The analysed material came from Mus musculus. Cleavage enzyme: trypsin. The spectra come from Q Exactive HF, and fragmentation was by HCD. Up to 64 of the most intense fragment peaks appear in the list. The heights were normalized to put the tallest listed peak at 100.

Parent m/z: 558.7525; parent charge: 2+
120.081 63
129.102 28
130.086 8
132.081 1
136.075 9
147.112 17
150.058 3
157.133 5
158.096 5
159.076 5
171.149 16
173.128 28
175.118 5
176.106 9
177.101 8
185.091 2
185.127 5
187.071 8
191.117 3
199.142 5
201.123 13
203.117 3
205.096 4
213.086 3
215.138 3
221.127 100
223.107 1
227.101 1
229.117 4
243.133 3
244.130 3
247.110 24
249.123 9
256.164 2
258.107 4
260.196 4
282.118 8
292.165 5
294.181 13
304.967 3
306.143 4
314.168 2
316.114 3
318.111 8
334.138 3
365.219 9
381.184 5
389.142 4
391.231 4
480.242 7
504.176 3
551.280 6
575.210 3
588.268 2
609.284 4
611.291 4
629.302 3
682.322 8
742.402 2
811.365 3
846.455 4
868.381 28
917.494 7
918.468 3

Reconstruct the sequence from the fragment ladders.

For the precursor at m/z 558.7525 in charge state 2+, the neutral mass is 1115.490 Da.

For the y series, read from the C-terminus and start from water plus a proton (19.018):
y1 147.112: +128.094 = K
y2 294.181: +147.069 = F
y3 365.219: +71.038 = A
y4 480.242: +115.023 = D
y5 551.280: +71.038 = A
y6 682.322: +131.042 = M
y7 811.365: +129.043 = E
y8 868.381: +57.016 = G
From the last y ion to the whole peptide (MH+): 248.12 = a gap that may be F + T (this step gives no order)

b series read N-terminus first; origin at a proton (1.007):
b2 249.123: +248.116 = a gap that may be F + T (this step gives no order)
b3 306.143: +57.020 = G

Reading, N- to C-terminus: (248.116 Da)GEMADAFK (unresolved stretches are given as masses).

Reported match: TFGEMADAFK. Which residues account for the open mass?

Gap 248.116 -> TF (248.116)
Total: 1115.496 Da calculated, 1115.490 Da from the precursor.

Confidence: secure, 99%
Identified fragments:
147.112,y1
294.181,y2
365.219,y3
480.242,y4
551.280,y5
682.322,y6
811.365,y7
868.381,y8
249.123,b2
306.143,b3
129.102,y1-H2O
130.086,y1-NH3
221.127,a2
159.076,int GE-CO
177.101,int FG-CO
187.071,int GE
205.096,int FG
258.107,int ADA
318.111,int GEM
334.138,int FGE
120.081,immonium F